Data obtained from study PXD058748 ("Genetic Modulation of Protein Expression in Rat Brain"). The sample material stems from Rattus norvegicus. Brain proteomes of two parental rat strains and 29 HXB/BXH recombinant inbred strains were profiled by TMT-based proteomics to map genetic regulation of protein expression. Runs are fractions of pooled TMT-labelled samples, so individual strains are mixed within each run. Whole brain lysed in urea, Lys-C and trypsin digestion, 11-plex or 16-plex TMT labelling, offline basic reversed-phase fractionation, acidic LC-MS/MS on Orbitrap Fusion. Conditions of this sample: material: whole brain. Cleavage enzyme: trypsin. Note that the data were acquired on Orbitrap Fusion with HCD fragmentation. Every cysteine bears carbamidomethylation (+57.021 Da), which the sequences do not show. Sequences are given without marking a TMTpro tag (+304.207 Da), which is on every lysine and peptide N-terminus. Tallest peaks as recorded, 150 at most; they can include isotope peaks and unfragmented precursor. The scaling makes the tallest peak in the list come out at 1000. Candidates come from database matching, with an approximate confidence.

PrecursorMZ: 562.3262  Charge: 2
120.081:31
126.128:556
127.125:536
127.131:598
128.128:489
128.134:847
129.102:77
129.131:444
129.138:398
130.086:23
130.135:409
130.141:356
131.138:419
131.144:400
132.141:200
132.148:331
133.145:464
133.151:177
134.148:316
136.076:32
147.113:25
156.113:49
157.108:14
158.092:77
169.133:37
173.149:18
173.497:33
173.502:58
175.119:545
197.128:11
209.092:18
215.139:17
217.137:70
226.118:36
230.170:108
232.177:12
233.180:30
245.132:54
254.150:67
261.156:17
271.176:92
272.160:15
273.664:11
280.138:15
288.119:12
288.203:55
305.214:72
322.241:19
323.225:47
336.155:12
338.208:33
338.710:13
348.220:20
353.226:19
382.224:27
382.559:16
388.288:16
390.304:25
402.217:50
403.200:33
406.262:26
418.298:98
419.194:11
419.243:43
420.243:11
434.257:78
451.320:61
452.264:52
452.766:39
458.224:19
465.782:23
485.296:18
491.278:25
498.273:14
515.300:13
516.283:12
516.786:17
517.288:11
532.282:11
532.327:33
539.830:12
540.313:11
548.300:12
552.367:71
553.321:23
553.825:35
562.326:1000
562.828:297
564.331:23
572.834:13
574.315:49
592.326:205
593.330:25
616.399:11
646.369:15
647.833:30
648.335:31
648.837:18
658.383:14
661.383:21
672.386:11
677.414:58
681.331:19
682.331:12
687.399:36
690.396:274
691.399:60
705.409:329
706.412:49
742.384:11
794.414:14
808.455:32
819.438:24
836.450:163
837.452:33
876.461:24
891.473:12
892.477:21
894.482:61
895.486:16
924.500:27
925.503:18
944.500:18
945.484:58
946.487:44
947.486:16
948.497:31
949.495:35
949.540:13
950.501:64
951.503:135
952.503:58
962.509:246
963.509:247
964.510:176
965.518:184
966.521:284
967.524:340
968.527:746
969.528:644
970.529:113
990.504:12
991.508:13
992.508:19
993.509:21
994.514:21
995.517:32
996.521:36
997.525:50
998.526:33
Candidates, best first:
1. EGTLMIR [0.99]
Mods: only the fixed ones
Monoisotopic mass: 1122.6392 Da
Matched intensity: 66%
Measured neutral mass: 1122.638 Da
Annotated peaks:
| m/z | ion |
|---|---|
| 126.128 | reporter |
| 127.125 | reporter |
| 127.131 | reporter |
| 128.128 | reporter |
| 128.134 | reporter |
| 129.131 | reporter |
| 129.138 | reporter |
| 130.135 | reporter |
| 130.141 | reporter |
| 131.138 | reporter |
| 131.144 | reporter |
| 132.141 | reporter |
| 132.148 | reporter |
| 133.145 | reporter |
| 133.151 | reporter |
| 134.148 | reporter |
| 157.108 | y1-H2O |
| 158.092 | y1-NH3 |
| 175.119 | y1 |
| 254.150 | internal GTL-H2O |
| 271.176 | y2-NH3 |
| 272.160 | internal GTL |
| 288.203 | y2 |
| 305.214 | whole tag |
| 402.217 | y3-NH3 |
| 403.200 | internal GTLM |
| 406.262 | a1 |
| 419.243 | y3 |
| 420.243 | y3 isotope |
| 434.257 | b1 |
| 491.278 | b2 |
| 515.300 | y4-NH3 |
| 532.327 | y4 |
| 553.321 | prec-H2O^2 |
| 562.326 | prec^2 |
| 562.828 | prec^2 isotope |
| 564.331 | a3 |
| 574.315 | b3-H2O |
| 592.326 | b3 |
| 593.330 | b3 isotope |
| 672.386 | y6-H2O |
| 677.414 | a4 |
| 687.399 | b4-H2O |
| 690.396 | y6 |
| 691.399 | y6 isotope |
| 705.409 | b4 |
| 706.412 | b4 isotope |
| 808.455 | a5 |
| 836.450 | b5 |
| 837.452 | b5 isotope |
| 949.540 | b6 |